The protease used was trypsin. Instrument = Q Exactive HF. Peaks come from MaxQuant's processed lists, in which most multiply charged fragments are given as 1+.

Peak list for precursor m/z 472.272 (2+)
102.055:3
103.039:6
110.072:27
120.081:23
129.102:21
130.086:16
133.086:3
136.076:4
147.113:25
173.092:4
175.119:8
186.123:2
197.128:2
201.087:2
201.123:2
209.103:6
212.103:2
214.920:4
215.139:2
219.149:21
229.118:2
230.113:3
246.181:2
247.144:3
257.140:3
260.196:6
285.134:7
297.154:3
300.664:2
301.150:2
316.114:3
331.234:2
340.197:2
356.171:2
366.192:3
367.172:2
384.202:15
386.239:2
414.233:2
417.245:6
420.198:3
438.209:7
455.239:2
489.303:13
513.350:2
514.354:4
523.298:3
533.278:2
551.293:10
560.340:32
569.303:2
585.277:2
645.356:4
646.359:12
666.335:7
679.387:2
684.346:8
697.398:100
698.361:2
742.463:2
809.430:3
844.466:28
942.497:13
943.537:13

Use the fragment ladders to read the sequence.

Precursor (2+) at m/z 472.272: neutral mass 942.529 Da.

y-ion series, C-terminus onward, starting at 19.018 (water plus a proton):
y1 147.113: +128.095 = K
y2 260.196: +113.083 = L/I
y3 331.234: +71.038 = A
y5 489.303: +158.069 = a gap that could be A + S, or G + T
y6 560.340: +71.037 = A
y7 697.398: +137.058 = H
y8 844.466: +147.068 = F
Final y -> MH+: 99.07 = V

b-ion series, N-terminus onward, starting at 1.007 (a proton):
b2 247.144: +246.137 = a gap that could be F + V
b3 384.202: +137.058 = H
b4 455.239: +71.037 = A
b 684.346: +229.107 = a gap that could be Q + T
From the last b ion up to MH+ less water: 241.18 = a gap that could be K + L/I

Combined: VFHA(158.069 Da)ALK. These steps give only the mass of each gap. Leu and Ile weigh the same, so both are written L.

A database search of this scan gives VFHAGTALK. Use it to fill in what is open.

The gap of 158.069 is GT, calculated 158.069.
Total: 942.529 Da calculated, 942.529 Da from the precursor.

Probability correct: 99%
Identified fragments:
110.072  immonium H
120.081  immonium F
129.102  y(1)-H2O
130.086  y(1)-NH3
147.113  y(1)
173.092  internal TA
209.103  internal HA
212.103  internal AGT-H2O
219.149  a(2)
230.113  internal AGT
247.144  b(2)
257.140  internal FH-CO
260.196  y(2)
285.134  internal FH
301.150  internal AGTA
331.234  y(3)
340.197  y(7)-H2O++
356.171  internal FHA
366.192  b(3)-H2O
367.172  internal HAGT
384.202  b(3)
455.239  b(4)
489.303  y(5)
560.340  y(6)
666.335  b(7)-H2O
679.387  y(7)-H2O
684.346  b(7)
697.398  y(7)
844.466  y(8)
943.537  p